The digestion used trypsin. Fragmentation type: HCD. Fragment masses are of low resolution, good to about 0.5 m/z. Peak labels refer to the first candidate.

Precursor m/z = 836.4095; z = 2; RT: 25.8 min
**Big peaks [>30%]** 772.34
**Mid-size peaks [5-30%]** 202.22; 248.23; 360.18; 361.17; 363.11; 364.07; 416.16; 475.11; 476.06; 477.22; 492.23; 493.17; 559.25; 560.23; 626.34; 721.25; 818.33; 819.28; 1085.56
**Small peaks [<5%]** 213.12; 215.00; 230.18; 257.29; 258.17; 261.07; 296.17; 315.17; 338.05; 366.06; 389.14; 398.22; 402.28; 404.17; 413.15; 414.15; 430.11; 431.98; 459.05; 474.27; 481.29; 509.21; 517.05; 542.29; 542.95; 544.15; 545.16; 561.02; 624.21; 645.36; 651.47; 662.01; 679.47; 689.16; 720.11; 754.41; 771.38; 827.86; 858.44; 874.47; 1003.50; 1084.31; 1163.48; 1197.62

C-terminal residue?
K (lysine).

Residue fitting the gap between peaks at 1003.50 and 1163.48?
The match is cysteine (C) with carbamidomethylation: gap 159.98, residue mass 160.03.

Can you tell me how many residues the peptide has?
17 residues.

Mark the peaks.
248.23 y2, 404.17 y4, 475.11 y5, 645.36 y7, 874.47 y10, 1003.50 y11, 1163.48 y12, 202.22 b2, 315.17 b3, 509.21 b5, 1084.31 b11, 1197.62 b12, 493.17 y11-H2O++, 492.23 b5-NH3, 481.29 a5

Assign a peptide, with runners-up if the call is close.
SNIGHC[Carbamidomethyl]ESAAGIAGVTK
Confidence: almost certain

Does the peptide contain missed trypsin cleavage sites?
No missed sites.

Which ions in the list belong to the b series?
b2, b3, b5, b11 and b12.

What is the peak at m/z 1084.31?
m/z 1084.31 is labelled b11, which refers to the first 11 residues (SNIGHCESAAG), charge 1+.